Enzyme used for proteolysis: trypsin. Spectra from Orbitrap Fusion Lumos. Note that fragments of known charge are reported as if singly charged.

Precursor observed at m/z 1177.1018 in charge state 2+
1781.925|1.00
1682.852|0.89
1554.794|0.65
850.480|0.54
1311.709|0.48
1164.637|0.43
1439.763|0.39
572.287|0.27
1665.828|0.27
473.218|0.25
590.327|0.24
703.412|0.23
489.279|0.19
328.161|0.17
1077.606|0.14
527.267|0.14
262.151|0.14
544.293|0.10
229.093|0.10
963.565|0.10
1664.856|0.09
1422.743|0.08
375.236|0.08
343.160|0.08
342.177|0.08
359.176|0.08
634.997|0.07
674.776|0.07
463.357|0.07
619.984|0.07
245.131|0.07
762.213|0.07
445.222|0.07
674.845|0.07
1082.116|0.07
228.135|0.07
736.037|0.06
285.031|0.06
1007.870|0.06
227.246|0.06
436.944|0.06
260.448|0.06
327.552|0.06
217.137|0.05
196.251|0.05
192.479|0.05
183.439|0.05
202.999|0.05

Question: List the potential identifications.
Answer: MLNNVVQDQFSNIFLTNISR
Match confidence: 99%

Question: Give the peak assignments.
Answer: 262.151 -> y_2, 375.236 -> y_3, 489.279 -> y_4, 590.327 -> y_5, 703.412 -> y_6, 850.480 -> y_7, 963.565 -> y_8, 1077.606 -> y_9, 1164.637 -> y_10, 1311.709 -> y_11, 1439.763 -> y_12, 1554.794 -> y_13, 1682.852 -> y_14, 1781.925 -> y_15, 245.131 -> b_2, 359.176 -> b_3, 473.218 -> b_4, 572.287 -> b_5, 1422.743 -> y_12-NH3, 1664.856 -> y_14-H2O, 1665.828 -> y_14-NH3, 217.137 -> a_2, 445.222 -> a_4, 544.293 -> a_5, 228.135 -> internal-LN, 229.093 -> internal-NN, 328.161 -> internal-NNV, 342.177 -> internal-LNN, 343.160 -> internal-VQD

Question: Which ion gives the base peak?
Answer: The peak at m/z 1781.925 is y_15: the last 15 residues (VQDQFSNIFLTNISR), charge 1+.